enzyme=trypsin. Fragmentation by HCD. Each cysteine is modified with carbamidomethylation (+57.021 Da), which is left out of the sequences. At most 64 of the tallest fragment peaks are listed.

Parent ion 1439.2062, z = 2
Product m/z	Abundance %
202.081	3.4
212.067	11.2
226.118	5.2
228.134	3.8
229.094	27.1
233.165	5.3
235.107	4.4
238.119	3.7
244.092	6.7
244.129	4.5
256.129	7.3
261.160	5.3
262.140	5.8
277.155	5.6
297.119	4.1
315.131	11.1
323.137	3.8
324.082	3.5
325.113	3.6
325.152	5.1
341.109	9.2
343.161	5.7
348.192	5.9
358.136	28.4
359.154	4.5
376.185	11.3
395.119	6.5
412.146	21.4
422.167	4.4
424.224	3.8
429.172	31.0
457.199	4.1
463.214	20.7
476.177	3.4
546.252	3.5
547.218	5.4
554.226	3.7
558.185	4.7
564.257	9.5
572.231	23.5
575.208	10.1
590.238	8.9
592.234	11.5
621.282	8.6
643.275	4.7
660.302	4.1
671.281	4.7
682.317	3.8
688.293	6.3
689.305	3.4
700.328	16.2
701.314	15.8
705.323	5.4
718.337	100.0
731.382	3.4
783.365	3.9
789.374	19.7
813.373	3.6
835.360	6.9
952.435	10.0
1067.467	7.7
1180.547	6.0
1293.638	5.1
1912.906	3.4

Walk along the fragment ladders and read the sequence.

Precursor at m/z 1439.2062 and 2+, hence neutral mass 2876.398 Da.

Here is the y series, read from the C-terminus and starting from water plus a proton (19.018):
y2 262.140: +243.122 = a gap, perhaps D + K, or R + S
y3 376.185: +114.045 = N
y4 463.214: +87.029 = S
y5 564.257: +101.043 = T
y6 621.282: +57.025 = G
y7 718.337: +97.055 = P
y8 789.374: +71.037 = A
y9 952.435: +163.061 = Y
y10 1067.467: +115.032 = D
y11 1180.547: +113.080 = L/I
y12 1293.638: +113.091 = L/I
Delta (MH+ - last y): 1583.77 = an unresolved gap

b fragments, read from the N-terminus, starting with one proton (1.007):
b2 229.094: +228.087 = a gap, perhaps M + P, or N + N
b3 358.136: +129.042 = E
b4 429.172: +71.036 = A
b5 592.234: +163.062 = Y
b6 705.323: +113.089 = L/I

Between the cleavages of b 705.323 and y 1293.638, by the precursor mass: 879.45 = an unresolved gap

These singly charged ions give only part of the sequence: [228.087]EAYL[879.45]LLDYAPGTSN[243.122]. I and L are not distinguished.

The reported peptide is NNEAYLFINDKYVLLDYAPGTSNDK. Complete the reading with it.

The gap of 228.087 is NN, calculated 228.086.
The gap of 879.45 is FINDKYV, calculated 879.449.
The gap of 243.122 is DK, calculated 243.122.
Its calculated mass is 2876.387 Da, and the precursor gives 2876.398.

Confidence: 99%
Assignments:
* 202.081 = int(SN)
* 212.067 = b2-17
* 226.118 = int(APG)
* 228.134 = int(IN)
* 229.094 = b2
* 233.165 = int(LF-28)
* 235.107 = int(AY)
* 238.119 = int(PGT-18)
* 244.092 = int(NE)
* 244.129 = y2-18
* 256.129 = int(PGT)
* 261.160 = int(LF)
* 262.140 = y2
* 277.155 = int(YL)
* 297.119 = int(NEA-18)
* 315.131 = int(NEA)
* 341.109 = b3-17
* 343.161 = int(IND)
* 348.192 = int(AYL)
* 358.136 = b3
* 359.154 = y3-17
* 376.185 = y3
* 412.146 = b4-17
* 424.224 = int(YLF)
* 429.172 = b4
* 463.214 = y4
* 546.252 = y5-18
* 564.257 = y5
* 572.231 = int(PGTSND)
* 575.208 = b5-17
* 592.234 = b5
* 621.282 = y6
* 688.293 = b6-17
* 700.328 = y7-18
* 701.314 = y7-17
* 705.323 = b6
* 718.337 = y7
* 789.374 = y8
* 835.360 = b7-17
* 952.435 = y9
* 1067.467 = y10
* 1180.547 = y11
* 1293.638 = y12
* 1912.906 = y17